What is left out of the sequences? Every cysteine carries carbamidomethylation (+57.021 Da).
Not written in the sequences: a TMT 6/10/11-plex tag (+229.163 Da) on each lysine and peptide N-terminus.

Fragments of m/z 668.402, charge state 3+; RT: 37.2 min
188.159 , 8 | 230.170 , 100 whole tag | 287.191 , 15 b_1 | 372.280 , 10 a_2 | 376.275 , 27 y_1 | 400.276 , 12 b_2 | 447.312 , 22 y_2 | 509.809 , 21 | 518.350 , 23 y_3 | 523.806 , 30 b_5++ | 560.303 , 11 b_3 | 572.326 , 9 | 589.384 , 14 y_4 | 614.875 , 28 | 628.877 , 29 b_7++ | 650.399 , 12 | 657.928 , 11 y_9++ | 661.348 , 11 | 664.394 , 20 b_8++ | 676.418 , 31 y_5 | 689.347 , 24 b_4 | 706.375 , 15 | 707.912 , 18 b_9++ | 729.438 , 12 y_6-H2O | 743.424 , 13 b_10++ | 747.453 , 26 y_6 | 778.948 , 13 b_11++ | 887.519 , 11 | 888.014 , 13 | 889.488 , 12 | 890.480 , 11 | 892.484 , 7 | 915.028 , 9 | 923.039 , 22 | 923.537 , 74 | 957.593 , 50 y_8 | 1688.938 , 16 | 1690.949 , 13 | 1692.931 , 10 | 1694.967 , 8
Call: GLCEKPLASAAAK [99%]
PTMs: only the fixed ones
Formula: C80[13C]12H158N19[15N]3O24S
Calculated mass: 2002.1854 Da
Bond coverage: 11 of 12
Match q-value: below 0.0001
Protein: Transportin-3 (TNPO3, Q9Y5L0)
Neutral mass: 2002.184 Da
Residues whose order the peaks leave open: P6-L7

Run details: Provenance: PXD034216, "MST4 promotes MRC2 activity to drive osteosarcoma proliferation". Sample species: Homo sapiens. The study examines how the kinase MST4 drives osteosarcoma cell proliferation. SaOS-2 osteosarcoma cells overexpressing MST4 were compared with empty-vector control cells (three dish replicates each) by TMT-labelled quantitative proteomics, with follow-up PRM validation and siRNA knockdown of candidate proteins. Conditions of this sample: strain: SaOS-2; material: osteosarcoma cells; tmt mix: MST4 overexpression and empty vector control, three replicates each. The protein sample was treated with trypsin for digestion. Which instrument and fragmentation? Orbitrap Fusion and HCD.